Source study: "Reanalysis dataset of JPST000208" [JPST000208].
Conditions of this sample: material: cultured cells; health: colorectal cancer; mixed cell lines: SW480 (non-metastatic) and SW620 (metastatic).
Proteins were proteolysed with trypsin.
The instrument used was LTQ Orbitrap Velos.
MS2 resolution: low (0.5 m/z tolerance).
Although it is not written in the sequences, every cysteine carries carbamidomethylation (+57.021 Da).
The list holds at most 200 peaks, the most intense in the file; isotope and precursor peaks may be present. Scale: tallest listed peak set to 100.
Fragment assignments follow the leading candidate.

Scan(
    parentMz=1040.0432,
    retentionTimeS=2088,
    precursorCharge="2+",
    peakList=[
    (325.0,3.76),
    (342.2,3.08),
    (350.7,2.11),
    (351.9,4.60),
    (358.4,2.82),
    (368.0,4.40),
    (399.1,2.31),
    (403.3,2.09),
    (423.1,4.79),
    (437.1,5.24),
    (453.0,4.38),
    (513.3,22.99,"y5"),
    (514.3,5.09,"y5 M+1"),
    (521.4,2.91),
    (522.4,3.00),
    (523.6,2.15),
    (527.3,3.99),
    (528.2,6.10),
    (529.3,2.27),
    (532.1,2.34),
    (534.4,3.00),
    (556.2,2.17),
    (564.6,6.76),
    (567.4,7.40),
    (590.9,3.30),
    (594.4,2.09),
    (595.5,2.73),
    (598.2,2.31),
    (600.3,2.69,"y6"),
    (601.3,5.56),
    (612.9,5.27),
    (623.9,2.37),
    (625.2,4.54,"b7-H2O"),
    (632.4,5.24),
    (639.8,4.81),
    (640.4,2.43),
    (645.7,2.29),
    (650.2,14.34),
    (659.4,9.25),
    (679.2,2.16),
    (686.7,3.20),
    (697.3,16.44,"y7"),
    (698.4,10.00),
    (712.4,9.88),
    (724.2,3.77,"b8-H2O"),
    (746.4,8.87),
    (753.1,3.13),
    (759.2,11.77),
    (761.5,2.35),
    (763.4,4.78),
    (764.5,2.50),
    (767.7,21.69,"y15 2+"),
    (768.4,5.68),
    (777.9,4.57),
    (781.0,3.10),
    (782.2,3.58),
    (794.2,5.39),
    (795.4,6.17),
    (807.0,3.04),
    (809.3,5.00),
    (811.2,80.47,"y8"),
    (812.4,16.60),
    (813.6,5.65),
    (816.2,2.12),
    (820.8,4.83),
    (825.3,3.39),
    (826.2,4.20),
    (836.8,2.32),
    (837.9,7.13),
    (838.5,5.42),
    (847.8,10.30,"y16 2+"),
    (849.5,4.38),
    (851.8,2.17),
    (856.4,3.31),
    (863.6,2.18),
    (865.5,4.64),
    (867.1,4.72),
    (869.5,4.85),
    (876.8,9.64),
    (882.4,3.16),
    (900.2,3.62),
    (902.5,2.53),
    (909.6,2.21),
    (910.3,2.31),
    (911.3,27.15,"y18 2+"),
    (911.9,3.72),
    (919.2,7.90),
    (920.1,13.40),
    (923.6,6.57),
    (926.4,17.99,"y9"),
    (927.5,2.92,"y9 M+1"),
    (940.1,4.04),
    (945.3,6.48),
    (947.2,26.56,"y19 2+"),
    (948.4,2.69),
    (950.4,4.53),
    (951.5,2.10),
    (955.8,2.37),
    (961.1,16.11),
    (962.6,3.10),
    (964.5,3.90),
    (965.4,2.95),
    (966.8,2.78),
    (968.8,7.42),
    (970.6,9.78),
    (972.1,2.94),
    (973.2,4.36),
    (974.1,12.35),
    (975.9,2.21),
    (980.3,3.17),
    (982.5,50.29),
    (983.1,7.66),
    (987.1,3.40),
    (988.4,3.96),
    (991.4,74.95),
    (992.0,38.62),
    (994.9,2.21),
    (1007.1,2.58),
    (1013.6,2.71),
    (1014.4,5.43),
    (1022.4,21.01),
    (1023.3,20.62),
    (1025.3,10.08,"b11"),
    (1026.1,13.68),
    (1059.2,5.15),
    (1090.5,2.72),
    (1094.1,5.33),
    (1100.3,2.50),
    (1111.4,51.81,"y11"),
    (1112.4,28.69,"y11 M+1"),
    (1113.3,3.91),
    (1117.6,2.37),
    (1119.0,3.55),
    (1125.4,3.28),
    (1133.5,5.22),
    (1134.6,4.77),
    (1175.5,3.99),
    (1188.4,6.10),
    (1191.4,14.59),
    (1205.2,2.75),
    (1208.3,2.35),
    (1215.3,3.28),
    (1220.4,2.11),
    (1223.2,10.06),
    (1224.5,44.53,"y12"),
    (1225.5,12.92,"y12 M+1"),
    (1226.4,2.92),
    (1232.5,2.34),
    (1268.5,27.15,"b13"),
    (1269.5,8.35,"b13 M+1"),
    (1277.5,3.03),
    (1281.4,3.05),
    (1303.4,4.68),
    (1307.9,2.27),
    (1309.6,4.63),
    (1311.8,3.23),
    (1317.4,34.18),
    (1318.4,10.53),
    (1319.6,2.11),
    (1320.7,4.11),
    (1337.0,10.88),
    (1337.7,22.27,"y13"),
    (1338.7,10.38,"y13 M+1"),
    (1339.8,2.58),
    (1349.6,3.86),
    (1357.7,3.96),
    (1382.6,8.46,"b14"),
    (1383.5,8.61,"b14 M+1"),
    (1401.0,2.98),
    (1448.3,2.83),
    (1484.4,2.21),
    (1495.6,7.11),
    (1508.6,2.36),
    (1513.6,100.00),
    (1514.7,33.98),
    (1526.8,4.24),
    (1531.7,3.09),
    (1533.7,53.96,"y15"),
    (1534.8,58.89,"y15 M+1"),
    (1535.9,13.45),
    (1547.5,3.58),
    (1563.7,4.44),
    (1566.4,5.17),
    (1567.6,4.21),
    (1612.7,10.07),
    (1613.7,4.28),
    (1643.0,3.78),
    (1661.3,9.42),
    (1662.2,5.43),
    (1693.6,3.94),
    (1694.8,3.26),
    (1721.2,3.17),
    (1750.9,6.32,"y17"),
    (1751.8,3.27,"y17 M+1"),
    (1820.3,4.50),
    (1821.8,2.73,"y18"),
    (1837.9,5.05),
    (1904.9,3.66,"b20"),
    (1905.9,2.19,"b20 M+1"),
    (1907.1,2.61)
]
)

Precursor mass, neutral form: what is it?
Neutral mass = 2 × (m/z − 1.00728) = 2078.072 Da.

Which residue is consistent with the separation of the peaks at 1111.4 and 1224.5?
Observed 113.1, residue mass 113.1, matched to leucine or isoleucine (L/I).

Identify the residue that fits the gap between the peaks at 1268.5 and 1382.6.
gap=114.1; residue=asparagine (N); residue mass=114.0

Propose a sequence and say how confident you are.
SVAAGCPVLLGKDNPSPGPSR
Match probability: 99%